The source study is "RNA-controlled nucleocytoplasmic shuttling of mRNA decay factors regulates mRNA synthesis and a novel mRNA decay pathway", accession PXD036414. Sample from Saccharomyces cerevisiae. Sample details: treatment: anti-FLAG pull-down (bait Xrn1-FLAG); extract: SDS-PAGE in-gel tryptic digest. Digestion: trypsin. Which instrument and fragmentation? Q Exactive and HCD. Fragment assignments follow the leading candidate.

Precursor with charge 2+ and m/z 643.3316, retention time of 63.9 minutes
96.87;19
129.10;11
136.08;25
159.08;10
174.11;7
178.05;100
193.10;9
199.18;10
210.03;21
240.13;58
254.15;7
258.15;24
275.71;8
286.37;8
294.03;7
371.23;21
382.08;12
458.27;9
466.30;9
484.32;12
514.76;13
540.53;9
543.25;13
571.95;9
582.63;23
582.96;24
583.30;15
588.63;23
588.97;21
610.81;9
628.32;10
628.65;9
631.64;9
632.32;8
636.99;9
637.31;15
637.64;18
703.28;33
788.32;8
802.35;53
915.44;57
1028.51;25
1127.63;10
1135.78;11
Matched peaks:
y5 543.25
y6 703.28
y7 802.35
y8 915.44
y9 1028.51
y9 2+ 514.76
b2 159.08
b3 258.15
b4 371.23
b5 484.32
y1-H2O 129.10
b3-H2O 240.13
b5-H2O 466.30
Rank 1: GTVIIVC(+57.02)SDGHK (99%)
Molecular formula: C54H92N16O18S | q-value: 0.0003 | Taxon: Saccharomyces cerevisiae | Precursor neutral mass: 1284.649 Da | Order not fixed by the main ion series: G1-T2, S8-K12